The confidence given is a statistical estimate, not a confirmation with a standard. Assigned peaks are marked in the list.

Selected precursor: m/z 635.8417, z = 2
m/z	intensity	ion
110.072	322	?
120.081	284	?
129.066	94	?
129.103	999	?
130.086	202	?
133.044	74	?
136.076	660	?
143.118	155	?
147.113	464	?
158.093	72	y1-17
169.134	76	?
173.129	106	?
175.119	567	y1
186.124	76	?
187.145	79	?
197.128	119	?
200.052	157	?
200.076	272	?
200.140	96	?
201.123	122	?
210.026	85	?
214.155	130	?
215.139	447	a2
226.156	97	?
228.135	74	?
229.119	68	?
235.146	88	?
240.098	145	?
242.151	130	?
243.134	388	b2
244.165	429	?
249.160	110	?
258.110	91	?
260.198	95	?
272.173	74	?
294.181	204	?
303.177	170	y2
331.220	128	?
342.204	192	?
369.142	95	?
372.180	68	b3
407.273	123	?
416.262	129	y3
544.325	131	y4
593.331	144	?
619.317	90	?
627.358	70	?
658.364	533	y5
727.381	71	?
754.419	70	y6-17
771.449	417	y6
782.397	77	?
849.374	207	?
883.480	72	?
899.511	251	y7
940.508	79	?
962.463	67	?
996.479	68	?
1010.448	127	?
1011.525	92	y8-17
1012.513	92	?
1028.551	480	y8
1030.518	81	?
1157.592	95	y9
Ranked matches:
  LEEQLNQLQR (99%)
Modifications: none; Molecular formula: C53H91N17O19; Mass error: +0.9 ppm; Source protein: Delta(24)-sterol reductase (GEV33_004047, A0A8J6HQ33); Location: 2709-2718; Protein's organism: Tenebrio molitor; Neutral mass: 1269.669 Da; Stretches of unproven order: none

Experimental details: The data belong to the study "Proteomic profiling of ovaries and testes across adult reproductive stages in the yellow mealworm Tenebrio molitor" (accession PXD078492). Biological source: Tenebrio molitor. Sample conditions: material: ovary; time: 1 days post-eclosion. The proteins were cleaved with trypsin. MS2 spectra: HCD, acquired on Q Exactive HF.